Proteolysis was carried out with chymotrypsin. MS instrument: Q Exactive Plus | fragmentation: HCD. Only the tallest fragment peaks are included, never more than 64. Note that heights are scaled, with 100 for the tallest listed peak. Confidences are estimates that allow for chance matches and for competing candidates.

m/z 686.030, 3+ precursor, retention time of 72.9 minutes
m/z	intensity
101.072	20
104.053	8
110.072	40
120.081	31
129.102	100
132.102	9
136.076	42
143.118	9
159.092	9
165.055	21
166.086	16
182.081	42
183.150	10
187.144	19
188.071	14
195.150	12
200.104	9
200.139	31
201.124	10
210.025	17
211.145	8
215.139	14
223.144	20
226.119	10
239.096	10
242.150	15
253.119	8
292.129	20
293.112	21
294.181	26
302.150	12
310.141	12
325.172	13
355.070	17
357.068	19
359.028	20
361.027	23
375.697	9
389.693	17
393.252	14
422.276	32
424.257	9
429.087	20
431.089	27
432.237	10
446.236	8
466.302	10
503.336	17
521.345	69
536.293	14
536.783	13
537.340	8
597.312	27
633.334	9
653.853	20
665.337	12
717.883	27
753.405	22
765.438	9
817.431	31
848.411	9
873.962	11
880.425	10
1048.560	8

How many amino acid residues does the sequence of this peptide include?
The peptide has 17 residues.

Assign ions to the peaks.
y1 +Y (182.081) | y2 +Q (310.141) | b2 2+ +KK (129.102) | b10 2+ (597.312) | b11 2+ +L (653.853) | b12 2+ +Q (717.883) | b13 2+ +A (753.405) | b14 2+ +Q (817.431) | y2-H2O (292.129) | y2-NH3 (293.112) | Imm-Q (101.072) | Imm-H (110.072) | Imm-Y (136.076)

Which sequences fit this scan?
KKVHEEEIAELQAQIQY
Est. probability: 99%